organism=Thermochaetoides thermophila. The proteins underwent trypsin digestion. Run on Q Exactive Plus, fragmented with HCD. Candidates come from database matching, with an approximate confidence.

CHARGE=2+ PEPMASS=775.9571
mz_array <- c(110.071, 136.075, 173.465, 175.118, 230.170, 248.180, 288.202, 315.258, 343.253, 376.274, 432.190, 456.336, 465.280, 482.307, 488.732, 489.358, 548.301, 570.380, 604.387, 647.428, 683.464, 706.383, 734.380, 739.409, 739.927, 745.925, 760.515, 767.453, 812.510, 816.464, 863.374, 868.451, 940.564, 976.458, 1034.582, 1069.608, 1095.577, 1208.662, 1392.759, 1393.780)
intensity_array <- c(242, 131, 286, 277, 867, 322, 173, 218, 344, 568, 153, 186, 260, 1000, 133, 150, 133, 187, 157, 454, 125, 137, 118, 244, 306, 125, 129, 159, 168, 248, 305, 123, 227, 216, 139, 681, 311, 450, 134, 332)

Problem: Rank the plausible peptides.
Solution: [TMT6plex]-IINLEGAEPPLR
Reliability: very strong
Close rivals: none

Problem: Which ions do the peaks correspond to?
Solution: y1 = 175.118, y2 = 288.202, y4 = 482.307, y7 = 739.409, y8 = 868.451, y10 = 1095.577, y11 = 1208.662, b1 = 343.253, b2 = 456.336, b3 = 570.380, b4 = 683.464, b5 = 812.510, b7 = 940.564, b8 = 1069.608, y4-NH3 = 465.280, a1 = 315.258, cleaved tag = 230.170
Further peaks fit a co-eluting peptide: [TMT6plex]-FGNWPDVEK[TMT6plex], charge 2, m/z 775.42; its peaks: y1 = 376.274, b3 = 548.301, y3 = 604.387, b4 = 734.380, y5 = 816.464